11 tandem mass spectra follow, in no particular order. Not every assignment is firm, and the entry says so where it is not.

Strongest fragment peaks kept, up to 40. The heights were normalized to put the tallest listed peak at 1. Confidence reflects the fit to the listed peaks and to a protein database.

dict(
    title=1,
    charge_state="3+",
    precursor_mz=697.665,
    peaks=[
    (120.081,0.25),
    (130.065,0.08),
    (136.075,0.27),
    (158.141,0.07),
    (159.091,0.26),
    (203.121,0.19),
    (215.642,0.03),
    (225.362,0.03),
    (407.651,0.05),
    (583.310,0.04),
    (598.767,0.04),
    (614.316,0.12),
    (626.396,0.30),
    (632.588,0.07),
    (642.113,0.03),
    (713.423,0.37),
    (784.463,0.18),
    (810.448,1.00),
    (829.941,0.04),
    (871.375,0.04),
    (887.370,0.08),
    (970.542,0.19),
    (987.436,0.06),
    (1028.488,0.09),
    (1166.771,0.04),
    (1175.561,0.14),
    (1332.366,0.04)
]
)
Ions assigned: 159.091 W immonium; 203.121 a2; 614.316 y10²⁺; 626.396 y5; 713.423 y6; 784.463 y7; 970.542 y8
Proposed sequence: MVESC(cam)LGSPC(cam)WASPQLLR, probability 90%

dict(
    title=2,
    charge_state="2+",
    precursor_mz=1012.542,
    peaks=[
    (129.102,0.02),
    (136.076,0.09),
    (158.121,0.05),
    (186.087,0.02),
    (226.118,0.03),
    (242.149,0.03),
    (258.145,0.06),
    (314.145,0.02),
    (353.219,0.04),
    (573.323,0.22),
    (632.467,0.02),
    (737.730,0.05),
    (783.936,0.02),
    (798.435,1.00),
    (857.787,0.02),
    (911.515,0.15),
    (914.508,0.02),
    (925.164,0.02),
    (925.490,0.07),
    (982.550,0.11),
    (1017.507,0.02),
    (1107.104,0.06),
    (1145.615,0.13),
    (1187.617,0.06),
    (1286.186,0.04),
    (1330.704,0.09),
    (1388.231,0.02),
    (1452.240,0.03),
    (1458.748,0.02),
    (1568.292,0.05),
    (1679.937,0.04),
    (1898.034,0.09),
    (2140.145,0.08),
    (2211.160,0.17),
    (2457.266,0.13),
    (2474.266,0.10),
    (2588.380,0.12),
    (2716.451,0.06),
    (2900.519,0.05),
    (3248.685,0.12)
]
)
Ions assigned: 129.102 y1-H2O; 798.435 y8; 911.515 y9; 982.550 y10
Proposed sequence: AAPQDKTSRSALPDAAPVTK, probability 60%; else other, probability 40%

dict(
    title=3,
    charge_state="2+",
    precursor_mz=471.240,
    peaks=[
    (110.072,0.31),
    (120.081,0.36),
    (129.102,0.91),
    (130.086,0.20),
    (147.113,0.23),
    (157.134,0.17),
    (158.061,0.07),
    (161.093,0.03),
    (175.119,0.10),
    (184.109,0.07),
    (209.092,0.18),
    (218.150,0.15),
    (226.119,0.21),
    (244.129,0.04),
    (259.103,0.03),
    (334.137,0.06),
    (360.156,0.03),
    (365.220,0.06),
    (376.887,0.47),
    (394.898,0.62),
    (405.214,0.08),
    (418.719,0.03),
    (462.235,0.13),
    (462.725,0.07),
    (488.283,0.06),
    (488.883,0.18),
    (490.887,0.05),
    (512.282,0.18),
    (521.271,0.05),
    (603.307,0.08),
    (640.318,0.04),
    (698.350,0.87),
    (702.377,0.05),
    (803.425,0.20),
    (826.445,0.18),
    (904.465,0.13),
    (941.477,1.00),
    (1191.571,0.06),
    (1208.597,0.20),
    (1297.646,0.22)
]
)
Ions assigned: 120.081 F immonium; 129.102 y1-H2O; 130.086 y1-NH3; 147.113 y1; 218.150 y2; 365.220 y3; 418.719 y7-H2O²⁺; 462.235 p-H2O²⁺; 462.725 p-NH3²⁺; 512.282 y4; 941.477 p
Proposed sequence: SLDNFFAK, probability 80%; else other, probability 20%

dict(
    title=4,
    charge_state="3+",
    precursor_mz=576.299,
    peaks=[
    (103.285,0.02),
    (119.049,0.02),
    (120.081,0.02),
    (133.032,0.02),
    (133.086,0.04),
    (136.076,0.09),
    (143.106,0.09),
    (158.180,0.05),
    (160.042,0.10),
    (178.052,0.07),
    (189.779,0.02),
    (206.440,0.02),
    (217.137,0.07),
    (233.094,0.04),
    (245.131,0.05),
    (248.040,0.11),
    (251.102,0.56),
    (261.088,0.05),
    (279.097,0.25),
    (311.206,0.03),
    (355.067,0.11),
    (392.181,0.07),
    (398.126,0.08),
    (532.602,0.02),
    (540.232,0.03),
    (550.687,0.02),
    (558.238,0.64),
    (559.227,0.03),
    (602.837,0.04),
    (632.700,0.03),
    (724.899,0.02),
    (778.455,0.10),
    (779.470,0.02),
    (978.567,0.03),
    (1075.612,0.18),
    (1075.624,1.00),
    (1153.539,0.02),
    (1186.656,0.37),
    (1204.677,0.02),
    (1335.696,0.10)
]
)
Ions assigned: 120.081 F immonium; 136.076 Y immonium; 217.137 int IM-CO; 245.131 int IM; 251.102 a2; 261.088 b2-H2O; 279.097 b2; 392.181 b3; 602.837 y10²⁺; 724.899 y12²⁺; 778.455 y6; 978.567 y8; 1075.624 y9; 1186.656 y10-H2O; 1204.677 y10; 1335.696 y11
Proposed sequence: DYIMEPSIFNTLKR, probability 90%

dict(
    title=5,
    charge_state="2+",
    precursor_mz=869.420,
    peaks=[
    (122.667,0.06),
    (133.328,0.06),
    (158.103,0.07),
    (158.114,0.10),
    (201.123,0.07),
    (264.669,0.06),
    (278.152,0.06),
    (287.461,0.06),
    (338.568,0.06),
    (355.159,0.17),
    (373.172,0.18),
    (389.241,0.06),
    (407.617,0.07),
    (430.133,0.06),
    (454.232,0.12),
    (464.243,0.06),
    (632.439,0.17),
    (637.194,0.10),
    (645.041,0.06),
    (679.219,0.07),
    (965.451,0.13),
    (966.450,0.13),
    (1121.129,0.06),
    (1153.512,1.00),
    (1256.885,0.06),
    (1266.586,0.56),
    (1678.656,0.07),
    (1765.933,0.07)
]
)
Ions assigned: 201.123 int TV; 278.152 y2; 355.159 b4-H2O; 373.172 b4; 454.232 b5-H2O; 965.451 y8; 966.450 y8 13C; 1153.512 y10; 1266.586 y11
Proposed sequence: VGDTVLGMATQC(cam)VQMK, probability 90%

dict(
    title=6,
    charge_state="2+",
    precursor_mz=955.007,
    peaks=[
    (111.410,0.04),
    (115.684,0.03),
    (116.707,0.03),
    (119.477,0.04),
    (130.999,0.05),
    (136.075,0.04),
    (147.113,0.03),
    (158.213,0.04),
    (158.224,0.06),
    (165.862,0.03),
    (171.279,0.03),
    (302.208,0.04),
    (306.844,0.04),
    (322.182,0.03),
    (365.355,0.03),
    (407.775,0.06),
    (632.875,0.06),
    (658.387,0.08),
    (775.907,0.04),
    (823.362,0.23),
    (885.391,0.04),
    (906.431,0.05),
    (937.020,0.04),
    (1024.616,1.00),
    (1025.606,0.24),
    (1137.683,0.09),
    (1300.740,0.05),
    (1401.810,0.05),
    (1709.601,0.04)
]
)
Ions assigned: 136.075 Y immonium; 147.113 y1; 658.387 y6; 885.391 b8; 1024.616 y10; 1137.683 y11; 1401.810 y13
Proposed sequence: AYDGTTYLPGIVGLNNIK, probability 90%

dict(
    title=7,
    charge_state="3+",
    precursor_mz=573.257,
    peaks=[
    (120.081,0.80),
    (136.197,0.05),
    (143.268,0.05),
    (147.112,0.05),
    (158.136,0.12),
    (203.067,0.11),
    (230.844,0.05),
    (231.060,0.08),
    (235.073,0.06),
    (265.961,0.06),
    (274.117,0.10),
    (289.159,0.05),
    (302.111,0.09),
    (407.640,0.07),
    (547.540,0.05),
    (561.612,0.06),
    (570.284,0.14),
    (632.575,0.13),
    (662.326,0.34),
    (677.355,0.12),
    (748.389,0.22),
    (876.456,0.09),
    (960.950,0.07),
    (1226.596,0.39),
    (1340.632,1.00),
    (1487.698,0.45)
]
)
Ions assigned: 120.081 F immonium; 203.067 a2; 231.060 b2; 289.159 y3; 570.284 y10²⁺; 1226.596 y11; 1340.632 y12; 1487.698 y13
Proposed sequence: DDFNSGFRDDFLGGR, probability 90%

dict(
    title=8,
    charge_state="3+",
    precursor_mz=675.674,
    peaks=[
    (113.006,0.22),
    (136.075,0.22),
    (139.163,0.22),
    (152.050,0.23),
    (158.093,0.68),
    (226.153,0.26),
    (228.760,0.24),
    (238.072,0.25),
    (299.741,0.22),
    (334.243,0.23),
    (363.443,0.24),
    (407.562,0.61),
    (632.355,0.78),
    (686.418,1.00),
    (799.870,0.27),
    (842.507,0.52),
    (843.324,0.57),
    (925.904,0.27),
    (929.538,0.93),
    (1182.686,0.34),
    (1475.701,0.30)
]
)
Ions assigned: 158.093 y1-NH3; 686.418 y6; 842.507 y8; 843.324 b8; 929.538 y9; 1182.686 y12
Proposed sequence: QAAEC(cam)GPEPGVSGVGELIVR, probability 60%; else other, probability 40%

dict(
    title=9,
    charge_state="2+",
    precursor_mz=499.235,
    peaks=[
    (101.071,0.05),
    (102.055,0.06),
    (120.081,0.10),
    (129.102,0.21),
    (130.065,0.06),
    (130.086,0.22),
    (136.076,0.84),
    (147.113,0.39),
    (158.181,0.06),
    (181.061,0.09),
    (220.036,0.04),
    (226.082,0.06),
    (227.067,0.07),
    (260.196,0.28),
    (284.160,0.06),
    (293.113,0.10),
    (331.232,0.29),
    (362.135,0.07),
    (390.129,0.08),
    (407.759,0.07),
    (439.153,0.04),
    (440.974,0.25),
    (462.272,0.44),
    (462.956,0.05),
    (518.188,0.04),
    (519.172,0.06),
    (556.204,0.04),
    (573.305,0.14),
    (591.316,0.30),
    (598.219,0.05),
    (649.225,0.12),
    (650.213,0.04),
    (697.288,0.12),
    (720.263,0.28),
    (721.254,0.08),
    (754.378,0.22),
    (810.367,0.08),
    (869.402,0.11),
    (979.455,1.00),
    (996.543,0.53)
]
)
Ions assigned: 101.071 a1; 102.055 E immonium; 129.102 y1-H2O; 130.086 y1-NH3; 136.076 Y immonium; 147.113 y1; 226.082 b2-H2O; 227.067 b2-NH3; 260.196 y2; 293.113 int YE; 331.232 y3; 390.129 b3-NH3; 462.272 y4; 518.188 b4-H2O; 519.172 b4-NH3; 573.305 y5-H2O; 591.316 y5; 649.225 b5-H2O; 650.213 b5-NH3; 720.263 b6-H2O; 721.254 b6-NH3; 754.378 y6; 869.402 y7
Proposed sequence: QDYEMALK, probability 99%

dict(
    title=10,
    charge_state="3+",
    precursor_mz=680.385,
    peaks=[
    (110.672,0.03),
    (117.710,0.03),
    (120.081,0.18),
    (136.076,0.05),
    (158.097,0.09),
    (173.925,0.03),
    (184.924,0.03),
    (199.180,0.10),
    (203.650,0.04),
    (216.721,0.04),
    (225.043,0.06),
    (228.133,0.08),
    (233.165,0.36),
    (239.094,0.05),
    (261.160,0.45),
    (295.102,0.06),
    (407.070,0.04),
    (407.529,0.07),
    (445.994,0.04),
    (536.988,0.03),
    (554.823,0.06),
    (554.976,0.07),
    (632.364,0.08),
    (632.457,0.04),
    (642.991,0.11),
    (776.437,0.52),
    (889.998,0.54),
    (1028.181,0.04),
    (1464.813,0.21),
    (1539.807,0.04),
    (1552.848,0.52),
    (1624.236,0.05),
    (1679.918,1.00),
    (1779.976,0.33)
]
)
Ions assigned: 120.081 F immonium; 228.133 int VQ; 233.165 a2; 261.160 b2; 554.823 y12²⁺; 776.437 y16²⁺; 889.998 y18²⁺; 1464.813 y15; 1679.918 y17
Proposed sequence: FLVQSAERPGASLGPGALLR, probability 90%

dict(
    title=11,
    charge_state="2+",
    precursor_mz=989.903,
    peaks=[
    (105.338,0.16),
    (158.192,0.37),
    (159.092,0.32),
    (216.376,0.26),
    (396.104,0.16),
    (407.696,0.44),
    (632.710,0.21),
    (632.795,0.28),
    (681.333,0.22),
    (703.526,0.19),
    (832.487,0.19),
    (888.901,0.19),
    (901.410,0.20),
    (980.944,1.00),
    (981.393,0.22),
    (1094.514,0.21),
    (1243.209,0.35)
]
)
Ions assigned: 159.092 W immonium; 681.333 y5; 901.410 y7; 981.393 p-NH3²⁺
Proposed sequence: WC(cam)NSGSQEEGYSQYQR, probability 60%; else other, probability 40%

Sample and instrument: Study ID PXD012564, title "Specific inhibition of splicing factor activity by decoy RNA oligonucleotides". Sample source (organism): Homo sapiens. Digested with trypsin. Measured on Q Exactive. Where isotope peaks gave a fragment's charge, it was converted to its singly charged m/z.